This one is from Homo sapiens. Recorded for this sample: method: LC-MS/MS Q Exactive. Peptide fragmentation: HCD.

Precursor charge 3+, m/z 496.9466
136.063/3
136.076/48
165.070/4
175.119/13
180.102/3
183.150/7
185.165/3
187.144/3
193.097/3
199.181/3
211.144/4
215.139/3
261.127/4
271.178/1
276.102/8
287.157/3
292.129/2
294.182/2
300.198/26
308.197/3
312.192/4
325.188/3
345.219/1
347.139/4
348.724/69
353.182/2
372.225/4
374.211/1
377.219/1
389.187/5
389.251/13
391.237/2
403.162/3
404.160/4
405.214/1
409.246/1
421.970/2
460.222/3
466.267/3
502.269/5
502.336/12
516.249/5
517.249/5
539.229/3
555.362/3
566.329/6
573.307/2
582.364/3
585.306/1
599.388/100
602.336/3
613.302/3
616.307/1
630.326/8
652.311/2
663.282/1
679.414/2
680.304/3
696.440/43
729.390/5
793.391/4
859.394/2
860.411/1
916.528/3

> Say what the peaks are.
136.076,Y immonium
175.119,y1
183.150,internal-PI-CO
187.144,internal-IT-CO
199.181,a2
211.144,internal-PI
215.139,internal-IT
261.127,internal-LM[+15.9949]
271.178,y2-NH3
276.102,internal-M[+15.9949]Q
292.129,internal-AGY
294.182,internal-PIT-H2O
300.198,y5(2+)
308.197,internal-PPI
312.192,internal-PIT
347.139,internal-M[+15.9949]QA
348.724,y6(2+)
372.225,y3-NH3
374.211,b3
389.187,internal-LM[+15.9949]Q
389.251,y3
404.160,internal-M[+15.9949]QAG
409.246,internal-PPIT
460.222,internal-LM[+15.9949]QA
502.269,b4
502.336,y4
566.329,b6-CH4SO
573.307,b5
582.364,y5-NH3
599.388,y5
602.336,a6
613.302,b6-NH3
630.326,b6
679.414,y6-NH3
696.440,y6
729.390,b7-CH4SO
793.391,b7
916.528,y8

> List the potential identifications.
ILM[+15.9949]QAGYPPITIR (confidence 99%)